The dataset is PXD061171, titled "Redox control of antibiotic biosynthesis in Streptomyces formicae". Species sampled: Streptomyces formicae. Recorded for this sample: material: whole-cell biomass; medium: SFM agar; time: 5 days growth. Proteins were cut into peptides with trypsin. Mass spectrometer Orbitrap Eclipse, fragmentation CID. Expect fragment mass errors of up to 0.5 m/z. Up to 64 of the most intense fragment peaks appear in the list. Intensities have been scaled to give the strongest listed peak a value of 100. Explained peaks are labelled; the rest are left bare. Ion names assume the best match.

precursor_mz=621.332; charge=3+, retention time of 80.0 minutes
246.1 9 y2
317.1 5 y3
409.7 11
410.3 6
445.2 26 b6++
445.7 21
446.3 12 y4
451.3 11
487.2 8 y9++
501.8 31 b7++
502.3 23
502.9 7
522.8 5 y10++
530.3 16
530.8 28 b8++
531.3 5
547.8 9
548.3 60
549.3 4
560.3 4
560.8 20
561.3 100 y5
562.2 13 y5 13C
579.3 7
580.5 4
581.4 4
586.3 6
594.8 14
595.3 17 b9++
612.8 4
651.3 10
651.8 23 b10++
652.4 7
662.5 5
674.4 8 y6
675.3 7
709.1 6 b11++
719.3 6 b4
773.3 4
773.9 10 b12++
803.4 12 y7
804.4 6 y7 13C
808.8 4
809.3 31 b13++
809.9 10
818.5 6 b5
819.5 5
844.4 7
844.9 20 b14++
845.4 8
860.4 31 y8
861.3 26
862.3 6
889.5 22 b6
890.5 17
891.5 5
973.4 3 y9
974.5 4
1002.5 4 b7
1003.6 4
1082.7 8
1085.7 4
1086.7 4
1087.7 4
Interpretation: (tmtpro)-AIDDVALGELDEAAR
Posterior probability: 99%
Competing matches: n/a
Formula: C73[13C]7H133N19[15N]2O29
Monoisotopic mass: 1860.9754 Da
Bonds covered: 11 of 14
From protein: Indole-3-glycerol phosphate synthase (KY5_6257, A0A291QIK4)
Residues: 42-56